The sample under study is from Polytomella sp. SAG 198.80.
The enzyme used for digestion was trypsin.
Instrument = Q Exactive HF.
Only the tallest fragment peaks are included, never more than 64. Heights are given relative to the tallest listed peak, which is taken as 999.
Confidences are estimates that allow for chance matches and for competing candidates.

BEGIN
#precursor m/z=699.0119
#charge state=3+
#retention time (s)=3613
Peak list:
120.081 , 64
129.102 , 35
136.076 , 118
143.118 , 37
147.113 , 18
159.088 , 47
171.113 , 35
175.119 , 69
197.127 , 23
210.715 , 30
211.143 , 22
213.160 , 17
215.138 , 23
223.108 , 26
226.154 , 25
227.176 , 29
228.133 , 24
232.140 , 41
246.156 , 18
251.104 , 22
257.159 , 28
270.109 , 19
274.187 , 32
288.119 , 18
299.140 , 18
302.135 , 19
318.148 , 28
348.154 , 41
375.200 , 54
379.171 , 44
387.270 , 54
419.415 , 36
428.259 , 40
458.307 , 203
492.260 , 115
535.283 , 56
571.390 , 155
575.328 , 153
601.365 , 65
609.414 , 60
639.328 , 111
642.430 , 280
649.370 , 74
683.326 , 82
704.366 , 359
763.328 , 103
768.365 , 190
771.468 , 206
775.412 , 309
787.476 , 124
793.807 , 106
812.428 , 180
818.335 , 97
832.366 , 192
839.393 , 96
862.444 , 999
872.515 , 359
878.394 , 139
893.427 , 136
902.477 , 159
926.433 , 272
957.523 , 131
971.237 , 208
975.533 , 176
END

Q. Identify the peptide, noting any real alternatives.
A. EDPKFIYYLSAEFLM(ox)GR - secure

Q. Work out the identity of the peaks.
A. y6-CH4SO 704.366; y8 926.433; y6 768.365; y5-CH4SO 575.328; b7 893.427; imm(Y) 136.076; y4 492.260; y5 639.328; y7 839.393; y11++ 683.326; y1 175.119; imm(F) 120.081; y3 379.171; y2 232.140; y4-CH4SO 428.259

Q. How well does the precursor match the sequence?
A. Taking 699.0117 as the calculated m/z, the error equals +0.3 ppm.

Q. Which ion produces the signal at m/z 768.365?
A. The peak at m/z 768.365 belongs to y6, i.e. the last 6 residues (EFLMGR), charge 1+.